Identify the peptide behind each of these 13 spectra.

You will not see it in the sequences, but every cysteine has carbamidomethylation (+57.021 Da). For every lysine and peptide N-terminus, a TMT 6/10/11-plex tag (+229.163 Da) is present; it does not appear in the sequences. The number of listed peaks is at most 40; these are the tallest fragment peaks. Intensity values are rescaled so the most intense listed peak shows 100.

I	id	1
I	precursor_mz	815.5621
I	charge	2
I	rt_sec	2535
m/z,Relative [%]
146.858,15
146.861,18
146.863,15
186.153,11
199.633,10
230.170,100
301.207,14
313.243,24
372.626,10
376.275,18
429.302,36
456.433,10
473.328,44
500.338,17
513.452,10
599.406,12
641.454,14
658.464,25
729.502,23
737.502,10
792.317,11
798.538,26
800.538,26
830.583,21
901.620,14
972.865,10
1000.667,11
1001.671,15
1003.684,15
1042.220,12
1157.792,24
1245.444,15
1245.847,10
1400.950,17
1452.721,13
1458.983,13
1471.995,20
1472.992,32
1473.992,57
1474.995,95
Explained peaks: 230.170 = intact tag, 301.207 = b1, 376.275 = y1, 473.328 = y2, 500.338 = int(KAA), 658.464 = b2, 729.502 = b3, 800.538 = b4, 830.583 = y3, 901.620 = y4, 1157.792 = b5
Top hit: AKAAKPK (99%)
Mods: only the fixed ones
Theoretical neutral mass: 1629.1113 Da
Order not shown by the fragments: none

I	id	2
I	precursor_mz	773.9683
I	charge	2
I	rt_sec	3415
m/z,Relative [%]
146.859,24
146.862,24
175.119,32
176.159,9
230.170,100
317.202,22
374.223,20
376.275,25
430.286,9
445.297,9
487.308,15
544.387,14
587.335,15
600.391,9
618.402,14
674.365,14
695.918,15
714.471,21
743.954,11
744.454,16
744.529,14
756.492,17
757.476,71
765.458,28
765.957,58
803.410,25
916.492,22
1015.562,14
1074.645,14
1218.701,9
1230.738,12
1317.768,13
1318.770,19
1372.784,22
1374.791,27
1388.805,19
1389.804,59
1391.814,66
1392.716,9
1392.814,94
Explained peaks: 175.119 = y1, 230.170 = intact tag, 317.202 = b1, 374.223 = b2, 445.297 = a3, 587.335 = b4, 674.365 = b5, 744.529 = y4, 765.458 = p-17^2, 803.410 = b6, 916.492 = b7, 1015.562 = b8, 1074.645 = y7, 1230.738 = y9
Top hit: SGVNSELVKR (99%)
Mods: only the fixed ones
Theoretical neutral mass: 1545.9244 Da
Order not shown by the fragments: none

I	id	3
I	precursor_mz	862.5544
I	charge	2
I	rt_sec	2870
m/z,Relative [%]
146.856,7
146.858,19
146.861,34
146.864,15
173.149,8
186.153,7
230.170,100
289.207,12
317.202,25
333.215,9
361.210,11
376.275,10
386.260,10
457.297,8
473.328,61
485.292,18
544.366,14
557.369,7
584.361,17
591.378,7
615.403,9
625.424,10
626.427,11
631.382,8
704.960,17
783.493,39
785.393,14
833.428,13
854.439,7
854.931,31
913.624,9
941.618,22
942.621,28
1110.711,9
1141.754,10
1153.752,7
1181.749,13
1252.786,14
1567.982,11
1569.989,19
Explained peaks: 230.170 = intact tag, 289.207 = a1, 317.202 = b1, 376.275 = y1, 386.260 = a2, 457.297 = a3, 473.328 = y2, 485.292 = b3, 544.366 = y3, 584.361 = b4, 615.403 = y4, 625.424 = int(PAVK), 783.493 = y6, 913.624 = a5, 941.618 = b5
Top hit: SPAVKPAAAPK (99%)
Mods: only the fixed ones
Theoretical neutral mass: 1723.0965 Da
Order not shown by the fragments: P2-A3, P6-A7

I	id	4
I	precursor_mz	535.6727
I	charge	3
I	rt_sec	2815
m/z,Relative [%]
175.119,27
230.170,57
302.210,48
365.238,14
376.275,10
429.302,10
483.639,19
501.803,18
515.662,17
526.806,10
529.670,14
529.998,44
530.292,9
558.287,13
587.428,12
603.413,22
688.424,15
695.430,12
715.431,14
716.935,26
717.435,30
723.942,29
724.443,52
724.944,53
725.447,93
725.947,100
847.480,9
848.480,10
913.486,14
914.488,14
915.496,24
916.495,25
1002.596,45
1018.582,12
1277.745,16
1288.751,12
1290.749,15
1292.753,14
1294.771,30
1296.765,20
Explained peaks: 175.119 = y1, 230.170 = intact tag, 302.210 = y3^2, 501.803 = b5^2, 529.670 = p-18^3, 529.998 = p-17^3, 587.428 = b1, 603.413 = y3, 1002.596 = b5, 1018.582 = y7
Top hit: KVSNDAKR (90%)
Mods: only the fixed ones
Theoretical neutral mass: 1603.9978 Da
Order not shown by the fragments: V2-D5, A6-K7

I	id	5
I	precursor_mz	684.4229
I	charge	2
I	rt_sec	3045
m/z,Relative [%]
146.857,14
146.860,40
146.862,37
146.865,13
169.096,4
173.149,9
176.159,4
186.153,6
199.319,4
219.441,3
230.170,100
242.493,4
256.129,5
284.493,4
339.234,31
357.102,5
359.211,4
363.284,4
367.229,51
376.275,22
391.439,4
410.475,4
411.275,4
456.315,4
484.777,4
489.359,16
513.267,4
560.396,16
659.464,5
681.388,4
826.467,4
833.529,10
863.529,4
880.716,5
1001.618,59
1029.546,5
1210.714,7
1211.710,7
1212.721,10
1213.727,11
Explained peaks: 230.170 = intact tag, 256.129 = int(PAS), 339.234 = a1, 367.229 = b1, 376.275 = y1, 489.359 = y2, 513.267 = int(PASSVA), 560.396 = y3, 659.464 = y4, 833.529 = y6, 1001.618 = y8
Top hit: HPASSVALK (99%)
Mods: only the fixed ones
Theoretical neutral mass: 1366.8338 Da
Order not shown by the fragments: P2-A3

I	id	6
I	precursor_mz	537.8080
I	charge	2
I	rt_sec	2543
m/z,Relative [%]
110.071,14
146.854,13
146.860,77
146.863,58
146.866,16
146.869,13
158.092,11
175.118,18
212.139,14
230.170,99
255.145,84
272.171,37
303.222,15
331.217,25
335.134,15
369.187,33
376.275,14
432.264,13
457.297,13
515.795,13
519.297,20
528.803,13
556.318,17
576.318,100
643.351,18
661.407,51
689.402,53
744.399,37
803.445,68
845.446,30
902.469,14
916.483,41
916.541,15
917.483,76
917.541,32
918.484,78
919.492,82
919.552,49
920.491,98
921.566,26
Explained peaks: 158.092 = y1-17, 175.118 = y1, 230.170 = intact tag, 255.145 = y2-17, 272.171 = y2, 303.222 = a1, 331.217 = b1, 369.187 = y3-17, 432.264 = b2, 519.297 = b3, 528.803 = p-18^2, 556.318 = y5, 576.318 = b4, 643.351 = y6, 661.407 = a5, 689.402 = b5, 744.399 = y7, 803.445 = b6
Top hit: TTSGINPR (99%)
Mods: only the fixed ones
Theoretical neutral mass: 1073.6032 Da
Order not shown by the fragments: none

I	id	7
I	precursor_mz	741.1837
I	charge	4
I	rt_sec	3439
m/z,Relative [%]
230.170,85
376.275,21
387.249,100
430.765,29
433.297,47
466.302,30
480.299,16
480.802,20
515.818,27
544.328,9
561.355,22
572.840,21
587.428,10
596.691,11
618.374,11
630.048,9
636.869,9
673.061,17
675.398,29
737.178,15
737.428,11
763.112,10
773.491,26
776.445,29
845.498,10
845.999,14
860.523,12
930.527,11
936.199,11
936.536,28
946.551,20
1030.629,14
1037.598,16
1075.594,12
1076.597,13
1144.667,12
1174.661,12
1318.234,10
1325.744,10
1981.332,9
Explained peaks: 230.170 = intact tag, 376.275 = y1, 387.249 = b3^2, 430.765 = b4^2, 433.297 = y2, 480.299 = b5^2, 480.802 = b5^2 13C, 515.818 = b6^2, 544.328 = y3-17, 561.355 = y3, 572.840 = b7^2, 587.428 = b1, 596.691 = b11^3, 636.869 = b8^2, 675.398 = y4, 763.112 = b16^3, 773.491 = b3, 776.445 = y5, 845.498 = y12^2, 845.999 = y12^2 13C, 860.523 = b4, 946.551 = y7, 1030.629 = b6, 1075.594 = y8, 1076.597 = y8 13C, 1144.667 = b7, 1174.661 = y9
Top hit: KADSVANQGTKVEGITNQGK (99%)
Mods: only the fixed ones
Theoretical neutral mass: 2960.7066 Da
Order not shown by the fragments: A2-D3, G9-K11, G14-I15

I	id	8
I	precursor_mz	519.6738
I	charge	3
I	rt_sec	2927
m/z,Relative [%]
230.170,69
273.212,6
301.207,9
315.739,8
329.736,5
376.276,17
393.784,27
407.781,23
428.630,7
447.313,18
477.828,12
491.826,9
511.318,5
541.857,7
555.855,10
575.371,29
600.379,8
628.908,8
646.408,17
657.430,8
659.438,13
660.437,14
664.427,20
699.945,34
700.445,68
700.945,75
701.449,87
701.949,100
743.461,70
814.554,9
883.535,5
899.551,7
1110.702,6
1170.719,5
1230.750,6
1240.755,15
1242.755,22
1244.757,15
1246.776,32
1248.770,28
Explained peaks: 230.170 = intact tag, 376.276 = y1, 407.781 = b4^2, 447.313 = y2, 491.826 = b6^2, 555.855 = b8^2, 575.371 = y4, 646.408 = y5, 743.461 = y6, 814.554 = b4, 1110.702 = b8
Top hit: GKGLPAGAAK (99%)
Mods: only the fixed ones
Theoretical neutral mass: 1556.0018 Da
Order not shown by the fragments: G1-L4, G7-A8

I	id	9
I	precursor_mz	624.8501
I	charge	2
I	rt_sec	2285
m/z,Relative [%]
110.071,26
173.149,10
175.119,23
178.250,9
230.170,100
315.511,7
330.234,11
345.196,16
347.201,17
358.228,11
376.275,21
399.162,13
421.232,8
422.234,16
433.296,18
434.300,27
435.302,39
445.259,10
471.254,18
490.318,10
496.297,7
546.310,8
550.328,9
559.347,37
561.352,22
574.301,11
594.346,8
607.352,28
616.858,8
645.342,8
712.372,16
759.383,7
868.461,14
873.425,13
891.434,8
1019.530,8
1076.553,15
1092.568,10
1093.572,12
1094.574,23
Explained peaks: 230.170 = intact tag, 330.234 = a1, 358.228 = b1, 376.275 = y1, 445.259 = b2, 490.318 = y2, 546.310 = a3, 574.301 = b3, 645.342 = b4, 759.383 = b5, 873.425 = b6
Top hit: QSEANNK (99%)
Mods: only the fixed ones
Theoretical neutral mass: 1247.6876 Da
Order not shown by the fragments: none

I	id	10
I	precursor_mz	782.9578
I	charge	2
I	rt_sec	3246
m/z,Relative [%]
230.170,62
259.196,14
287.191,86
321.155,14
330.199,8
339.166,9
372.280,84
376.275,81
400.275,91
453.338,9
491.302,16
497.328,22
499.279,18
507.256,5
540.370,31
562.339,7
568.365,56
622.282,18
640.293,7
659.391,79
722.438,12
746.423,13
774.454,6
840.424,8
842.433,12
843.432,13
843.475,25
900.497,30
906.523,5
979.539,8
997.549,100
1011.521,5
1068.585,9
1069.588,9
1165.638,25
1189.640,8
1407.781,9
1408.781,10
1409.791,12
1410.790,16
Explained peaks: 230.170 = intact tag, 259.196 = a1, 287.191 = b1, 339.166 = int(PGPS), 372.280 = a2, 376.275 = y1, 400.275 = b2, 491.302 = y2, 497.328 = b3, 499.279 = y8^2, 507.256 = int(PAPGPS), 540.370 = a4, 562.339 = y3, 568.365 = b4, 659.391 = y4, 722.438 = b6, 746.423 = y5, 843.475 = y6, 900.497 = y7, 906.523 = b8, 979.539 = y8-18, 997.549 = y8, 1068.585 = y9, 1069.588 = y9 13C, 1165.638 = y10, 1189.640 = b11
Top hit: GLPAPGPSPADK (99%)
Mods: only the fixed ones
Theoretical neutral mass: 1563.9026 Da
Order not shown by the fragments: none

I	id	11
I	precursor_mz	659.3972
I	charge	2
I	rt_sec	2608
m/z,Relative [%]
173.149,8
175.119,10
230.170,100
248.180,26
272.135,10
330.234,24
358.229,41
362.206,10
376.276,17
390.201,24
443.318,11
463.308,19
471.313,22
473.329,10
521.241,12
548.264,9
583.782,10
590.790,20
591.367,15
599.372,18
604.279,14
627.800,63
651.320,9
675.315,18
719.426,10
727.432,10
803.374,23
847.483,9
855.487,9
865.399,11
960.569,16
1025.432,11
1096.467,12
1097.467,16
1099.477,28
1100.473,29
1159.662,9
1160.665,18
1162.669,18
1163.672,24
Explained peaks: 230.170 = intact tag, 330.234 = a1, 358.229 = b1, 376.276 = y1, 443.318 = a2, 463.308 = y2, 471.313 = b2, 591.367 = y3, 599.372 = b3, 719.426 = y4, 727.432 = b4, 847.483 = y5, 855.487 = b5, 960.569 = y6
Top hit: QLQQQSK (99%)
Mods: only the fixed ones
Theoretical neutral mass: 1316.7818 Da
Order not shown by the fragments: none

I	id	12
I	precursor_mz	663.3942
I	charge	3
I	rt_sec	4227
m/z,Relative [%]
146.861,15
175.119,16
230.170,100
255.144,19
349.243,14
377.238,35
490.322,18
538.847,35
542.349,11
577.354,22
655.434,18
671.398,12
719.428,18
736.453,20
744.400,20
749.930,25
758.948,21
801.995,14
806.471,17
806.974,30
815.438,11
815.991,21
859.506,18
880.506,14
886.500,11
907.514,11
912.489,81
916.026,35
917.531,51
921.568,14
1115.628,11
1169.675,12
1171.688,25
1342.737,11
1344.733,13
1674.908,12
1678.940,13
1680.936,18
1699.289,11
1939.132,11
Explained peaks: 175.119 = y1, 230.170 = intact tag, 255.144 = y2-17, 349.243 = a1, 377.238 = b1, 490.322 = b2, 538.847 = b6^2, 577.354 = b3, 719.428 = b5, 744.400 = y8, 749.930 = y14^2, 758.948 = b12^2, 806.471 = y15^2, 806.974 = b13-17^2, 815.438 = y9, 912.489 = y10
Top hit: FLSAAKPAGASGLSPR (99%)
Mods: only the fixed ones
Theoretical neutral mass: 1987.1620 Da
Order not shown by the fragments: G9-G12, L13-P15

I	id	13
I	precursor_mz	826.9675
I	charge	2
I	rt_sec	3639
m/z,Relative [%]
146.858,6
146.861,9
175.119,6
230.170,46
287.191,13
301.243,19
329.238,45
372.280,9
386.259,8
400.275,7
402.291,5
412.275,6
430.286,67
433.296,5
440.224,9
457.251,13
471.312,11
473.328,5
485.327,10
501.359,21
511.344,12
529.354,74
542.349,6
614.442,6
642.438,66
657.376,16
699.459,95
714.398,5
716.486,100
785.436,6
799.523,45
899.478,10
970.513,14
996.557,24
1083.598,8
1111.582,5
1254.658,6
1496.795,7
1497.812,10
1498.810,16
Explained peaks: 175.119 = y1, 230.170 = intact tag, 287.191 = b1, 372.280 = a2, 400.275 = b2, 440.224 = y4-17, 457.251 = y4, 471.312 = b3, 542.349 = b4, 657.376 = b5, 714.398 = b6, 785.436 = b7, 899.478 = b8, 970.513 = b9, 996.557 = y10, 1083.598 = b10, 1111.582 = y11
Top hit: GIAADGANALLPANR (99%)
Mods: only the fixed ones
Theoretical neutral mass: 1651.9209 Da
Order not shown by the fragments: P12-N14

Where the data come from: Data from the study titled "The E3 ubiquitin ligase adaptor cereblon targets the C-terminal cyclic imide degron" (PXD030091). Organisms in this study: Homo sapiens and Bos taurus. The sample: strain: MM.1S; material: cells. Cleaved with trypsin. Instrument and fragmentation method: Orbitrap Fusion Lumos, HCD.